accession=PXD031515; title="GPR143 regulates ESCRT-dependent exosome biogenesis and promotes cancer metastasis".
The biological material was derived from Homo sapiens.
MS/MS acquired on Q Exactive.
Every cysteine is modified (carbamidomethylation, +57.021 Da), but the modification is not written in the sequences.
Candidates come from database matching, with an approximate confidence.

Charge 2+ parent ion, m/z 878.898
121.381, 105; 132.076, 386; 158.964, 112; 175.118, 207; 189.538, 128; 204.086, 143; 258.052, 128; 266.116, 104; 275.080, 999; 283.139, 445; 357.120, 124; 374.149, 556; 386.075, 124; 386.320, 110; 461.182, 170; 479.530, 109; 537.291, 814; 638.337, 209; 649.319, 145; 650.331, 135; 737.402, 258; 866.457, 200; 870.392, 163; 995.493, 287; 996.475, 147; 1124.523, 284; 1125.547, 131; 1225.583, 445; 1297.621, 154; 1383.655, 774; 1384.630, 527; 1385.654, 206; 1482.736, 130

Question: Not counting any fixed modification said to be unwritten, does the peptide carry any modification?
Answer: Negative.

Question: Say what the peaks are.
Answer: y1 +R at 175.118, y4 +PQH at 537.291, y5 +T at 638.337, y6 +V at 737.402, y7 +E at 866.457, y8 +E at 995.493, y9 +E at 1124.523, y10 +T at 1225.583, y12 +SA at 1383.655, y13 +V at 1482.736, b2 +NC at 275.080, b3 +V at 374.149, b4 +S at 461.182, b2-NH3 at 258.052, b3-NH3 at 357.120, precursor-NH3++ at 870.392

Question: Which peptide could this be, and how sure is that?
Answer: NCVSATEEEVTPQHR, 99%

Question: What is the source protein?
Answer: Serine/threonine-protein kinase 11-interacting protein (STK11IP, Q8N1F8), residues 917 to 931.

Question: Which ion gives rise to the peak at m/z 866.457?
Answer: The ion y7 accounts for m/z 866.457: the last 7 residues (EVTPQHR), charge 1+.

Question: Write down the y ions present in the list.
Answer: y1, y4, y5, y6, y7, y8, y9, y10, y12 and y13.

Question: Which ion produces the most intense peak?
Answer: Ion: b2. m/z: 275.080. Corresponds to the first 2 residues (NC), charge 1+.